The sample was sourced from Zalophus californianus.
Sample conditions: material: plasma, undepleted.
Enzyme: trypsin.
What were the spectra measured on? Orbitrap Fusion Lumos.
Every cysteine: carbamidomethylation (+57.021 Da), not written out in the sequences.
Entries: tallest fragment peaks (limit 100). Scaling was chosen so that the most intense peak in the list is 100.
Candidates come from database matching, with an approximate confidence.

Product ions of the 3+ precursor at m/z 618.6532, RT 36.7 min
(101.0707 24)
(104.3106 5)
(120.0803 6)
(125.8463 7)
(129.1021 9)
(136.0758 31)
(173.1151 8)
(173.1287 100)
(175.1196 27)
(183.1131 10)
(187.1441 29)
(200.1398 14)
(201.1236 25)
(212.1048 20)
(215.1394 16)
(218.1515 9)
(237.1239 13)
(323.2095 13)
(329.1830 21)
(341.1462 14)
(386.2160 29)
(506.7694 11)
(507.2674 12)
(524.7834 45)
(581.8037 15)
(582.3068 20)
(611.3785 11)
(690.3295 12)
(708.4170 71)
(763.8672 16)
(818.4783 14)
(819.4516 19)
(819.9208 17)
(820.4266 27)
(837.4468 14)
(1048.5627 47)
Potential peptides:
1. SIQVTYNPNEPPKPNR: 99%
Calculated monoisotopic mass: 1852.9432 Da
Precursor mass error: -2.9 ppm
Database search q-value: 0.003
Species: Zalophus californianus
Observed mass: 1852.938 Da
Order not shown by the fragments: S1-I2, V4-Y6, P8-E10, P11-K13, P14-N15
Peak labels: 173.1287 -> a2 | 708.4170 -> y6 | 1048.5627 -> y9 | 524.7834 -> y9^2+ | 136.0758 -> imm Y | 386.2160 -> y3 | 175.1196 -> y1 | 820.4266 -> y7-NH3 | 201.1236 -> b2 | 101.0707 -> imm Q | 329.1830 -> b3 | 212.1048 -> NP internal | 582.3068 -> y10^2+ iso1 | 819.4516 -> y7-H2O | 581.8037 -> y10^2+ | 341.1462 -> PNE internal | 323.2095 -> PPK internal | 183.1131 -> b2-H2O